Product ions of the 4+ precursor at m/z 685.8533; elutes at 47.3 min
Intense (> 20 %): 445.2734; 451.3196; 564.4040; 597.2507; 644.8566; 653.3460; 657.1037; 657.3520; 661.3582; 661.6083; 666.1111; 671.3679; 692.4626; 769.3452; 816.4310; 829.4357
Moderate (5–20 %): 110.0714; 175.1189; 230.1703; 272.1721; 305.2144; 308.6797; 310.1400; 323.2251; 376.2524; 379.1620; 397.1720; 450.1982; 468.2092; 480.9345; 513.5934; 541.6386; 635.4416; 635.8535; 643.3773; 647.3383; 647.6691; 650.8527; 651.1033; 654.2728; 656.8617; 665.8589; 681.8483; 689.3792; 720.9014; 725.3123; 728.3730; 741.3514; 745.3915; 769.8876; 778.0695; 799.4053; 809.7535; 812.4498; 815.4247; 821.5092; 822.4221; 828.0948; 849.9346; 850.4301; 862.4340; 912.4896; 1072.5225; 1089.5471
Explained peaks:
mz,ion
175.1189,y1
272.1721,y2
305.2144,tag ion
308.6797,y5++
513.5934,b10+++
656.8617,b9-H3PO4++
661.3582,precursor-H3PO4++++
661.6083,precursor-H3PO4++++ M+1
720.9014,b10-H3PO4++
728.3730,y6-NH3
745.3915,y6
769.8876,b10++
799.4053,y7-NH3
815.4247,y14++
816.4310,y7
849.9346,y15-H3PO4++
850.4301,y15-H3PO4++ M+1
912.4896,y8-NH3
1072.5225,y9-NH3
1089.5471,y9
Candidate sequences:
#1 (+304.21)-TERPRS(+79.97)AVEQLC(+57.02)LAESTRPR (toss-up, 60%)
#2 (+304.21)-T(+79.97)ERPRSAVEQLC(+57.02)LAESTRPR (long shot, 35%)
Organism: Homo sapiens
Measured neutral mass: 2739.384 Da

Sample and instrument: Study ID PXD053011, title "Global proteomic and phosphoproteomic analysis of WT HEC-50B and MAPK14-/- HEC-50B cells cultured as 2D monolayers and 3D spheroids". The sample analysed here came from Homo sapiens. Recorded for this sample: strain: HEC-50B; material: cells; time: 12 days culture; extract: phosphopeptides (Fe-NTA enrichment); mixed conditions: wild type and MAPK14 knockout, 2D monolayer and 3D spheroid; fraction: 1. The enzyme used for digestion was trypsin. Spectra from Orbitrap Exploris 480, fragmentation method HCD.